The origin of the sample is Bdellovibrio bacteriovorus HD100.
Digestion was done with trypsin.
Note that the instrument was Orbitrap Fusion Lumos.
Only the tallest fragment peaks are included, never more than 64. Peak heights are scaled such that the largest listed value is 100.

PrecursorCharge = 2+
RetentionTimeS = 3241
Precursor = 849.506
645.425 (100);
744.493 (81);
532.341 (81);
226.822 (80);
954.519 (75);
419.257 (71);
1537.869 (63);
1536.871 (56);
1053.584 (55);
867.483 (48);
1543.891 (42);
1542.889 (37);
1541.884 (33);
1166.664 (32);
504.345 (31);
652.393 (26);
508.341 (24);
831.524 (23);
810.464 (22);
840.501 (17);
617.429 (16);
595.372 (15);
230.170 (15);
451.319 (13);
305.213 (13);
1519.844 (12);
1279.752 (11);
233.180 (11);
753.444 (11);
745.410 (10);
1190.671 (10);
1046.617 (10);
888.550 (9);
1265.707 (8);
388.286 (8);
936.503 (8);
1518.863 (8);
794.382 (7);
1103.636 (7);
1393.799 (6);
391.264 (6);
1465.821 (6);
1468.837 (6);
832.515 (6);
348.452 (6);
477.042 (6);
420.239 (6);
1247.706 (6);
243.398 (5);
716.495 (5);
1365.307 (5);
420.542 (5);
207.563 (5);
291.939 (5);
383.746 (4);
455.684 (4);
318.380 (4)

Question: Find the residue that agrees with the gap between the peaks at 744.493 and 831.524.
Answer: The observed gap, 87.031, agrees with the residue mass of serine (S), 87.032.

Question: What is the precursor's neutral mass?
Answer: 1696.997 Da [(m/z − 1.00728) × 2].

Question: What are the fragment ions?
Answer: cleaved tag (305.21), a1 (391.26), b1 (419.26), y1 (451.32), a2 (504.35), y2 (508.34), b2 (532.34), y3 (595.37), a3 (617.43), b3 (645.43), y4 (652.39), a4 (716.50), b4 (744.49), y5 (753.44), y6 (810.46), b5 (831.52), p-H2O 2+ (840.50), y7 (867.48), b6 (888.55), y8-H2O (936.50), y8 (954.52), b8 (1046.62), y9 (1053.58), b9 (1103.64), y10 (1166.66), b10 (1190.67), y11 (1279.75)

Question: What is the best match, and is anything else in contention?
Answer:
  (tmtpro)-NIIVSGGTGSGK(tmtpro) (99%)

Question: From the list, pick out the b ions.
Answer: b1, b2, b3, b4, b5, b6, b8, b9 and b10.